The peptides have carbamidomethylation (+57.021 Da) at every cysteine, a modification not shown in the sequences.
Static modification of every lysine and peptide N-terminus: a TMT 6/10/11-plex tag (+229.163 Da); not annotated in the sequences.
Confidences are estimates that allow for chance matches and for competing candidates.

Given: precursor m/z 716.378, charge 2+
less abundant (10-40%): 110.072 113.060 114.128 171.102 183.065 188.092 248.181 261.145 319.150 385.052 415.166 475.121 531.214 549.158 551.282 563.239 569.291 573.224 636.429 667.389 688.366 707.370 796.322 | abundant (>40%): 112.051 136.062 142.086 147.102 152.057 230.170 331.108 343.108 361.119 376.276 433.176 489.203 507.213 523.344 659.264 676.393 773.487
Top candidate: AY[Phospho]DHLFK
Certainty: firm
Formula: C59[13C]8H101N12[15N]2O18P
Monoisotopic mass: 1430.7365 Da
Intensity explained: 24%
Backbone bonds with an ion: 4 of 6
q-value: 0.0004
From protein: Ras-related protein Rab-13 (RAB13, P51153)
Residues: 4-10
Precursor neutral mass: 1430.741 Da
What each peak is: 110.072 (imm(H)) | 230.170 (tag ion) | 376.276 (y1) | 523.344 (y2) | 636.429 (y3) | 659.264 (b3) | 667.389 (precursor-98^2) | 707.370 (precursor-18^2) | 773.487 (y4) | 796.322 (b4)

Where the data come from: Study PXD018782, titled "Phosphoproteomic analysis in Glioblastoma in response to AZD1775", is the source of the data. This one is from Homo sapiens. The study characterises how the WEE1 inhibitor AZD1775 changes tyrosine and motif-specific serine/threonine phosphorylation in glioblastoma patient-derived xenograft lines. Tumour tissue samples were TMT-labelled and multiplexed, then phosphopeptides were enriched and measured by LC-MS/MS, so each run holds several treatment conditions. The sample: strain: patient-derived xenograft line GBM22; material: glioblastoma xenograft tumour tissue; health: glioblastoma; method: TMT10plex labelling. Digestion of the proteins employed trypsin. The spectra were recorded with HCD fragmentation.